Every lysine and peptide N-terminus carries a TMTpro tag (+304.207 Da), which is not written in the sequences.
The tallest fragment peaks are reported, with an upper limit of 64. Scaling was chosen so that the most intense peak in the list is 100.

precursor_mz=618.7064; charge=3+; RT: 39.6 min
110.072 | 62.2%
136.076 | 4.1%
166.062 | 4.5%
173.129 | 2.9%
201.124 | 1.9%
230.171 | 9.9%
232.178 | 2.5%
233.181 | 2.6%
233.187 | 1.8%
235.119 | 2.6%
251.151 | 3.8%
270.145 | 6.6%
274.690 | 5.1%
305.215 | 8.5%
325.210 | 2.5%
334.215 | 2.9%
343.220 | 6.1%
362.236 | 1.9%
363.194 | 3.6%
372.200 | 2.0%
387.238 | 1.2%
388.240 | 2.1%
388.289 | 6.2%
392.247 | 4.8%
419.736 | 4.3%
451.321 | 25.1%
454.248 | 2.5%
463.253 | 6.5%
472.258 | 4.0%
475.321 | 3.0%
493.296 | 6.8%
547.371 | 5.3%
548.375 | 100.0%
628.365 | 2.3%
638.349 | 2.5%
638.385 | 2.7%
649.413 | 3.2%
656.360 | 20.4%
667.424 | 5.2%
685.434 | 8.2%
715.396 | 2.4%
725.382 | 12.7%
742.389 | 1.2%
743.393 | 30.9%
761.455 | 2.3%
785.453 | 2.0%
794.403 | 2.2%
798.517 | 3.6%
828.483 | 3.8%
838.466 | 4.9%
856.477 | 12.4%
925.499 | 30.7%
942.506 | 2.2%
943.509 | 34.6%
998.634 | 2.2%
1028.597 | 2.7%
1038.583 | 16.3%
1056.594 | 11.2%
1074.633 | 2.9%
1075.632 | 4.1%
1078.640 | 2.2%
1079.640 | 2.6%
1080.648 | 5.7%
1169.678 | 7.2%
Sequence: STYSISIIHPK 0.99
PTMs: only the fixed ones
Molecular formula: C73[13C]14H142N16[15N]4O23
Mass error: +3.6 ppm
Share of listed intensity explained: 80%
Backbone bonds with an ion: 10 of 10
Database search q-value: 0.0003
From protein: Glutamyl aminopeptidase (Enpep, P16406)
Protein's organism: Mus musculus
Observed mass: 1853.097 Da
Residues whose order the peaks leave open: none
Fragment ions: 110.07 [H immonium]; 136.08 [Y immonium]; 173.13 [internal SI-CO]; 201.12 [internal SI]; 235.12 [internal HP]; 251.15 [internal IH]; 274.69 [y2++]; 305.22 [cleaved tag]; 343.22 [y3++]; 392.25 [b1]; 451.32 [y1]; 493.30 [b2]; 548.38 [y2]; 628.37 [a3]; 638.35 [b3-H2O]; 656.36 [b3]; 667.42 [y3-H2O]; 685.43 [y3]; 715.40 [a4]; 725.38 [b4-H2O]; 743.39 [b4]; 798.52 [y4]; 828.48 [a5]; 838.47 [b5-H2O]; 856.48 [b5]; 925.50 [b6-H2O]; 943.51 [b6]; 998.63 [y6]; 1028.60 [a7]; 1038.58 [b7-H2O]; 1056.59 [b7]; 1169.68 [b8]

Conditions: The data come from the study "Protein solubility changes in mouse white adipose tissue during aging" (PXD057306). Derived from Mus musculus. The study examines how protein solubility (the insoluble proteome) changes in mouse white adipose tissue with aging. Soluble and insoluble tissue fractions were labeled with 18-plex TMT, pooled into one mix, and analyzed as a series of basic pH reverse phase fractions. Experimental condition: run type: fraction series; material: white adipose tissue; fraction: basic pH reverse phase fraction 40. The enzyme used for digestion was trypsin. Acquisition: HCD on Q Exactive HF.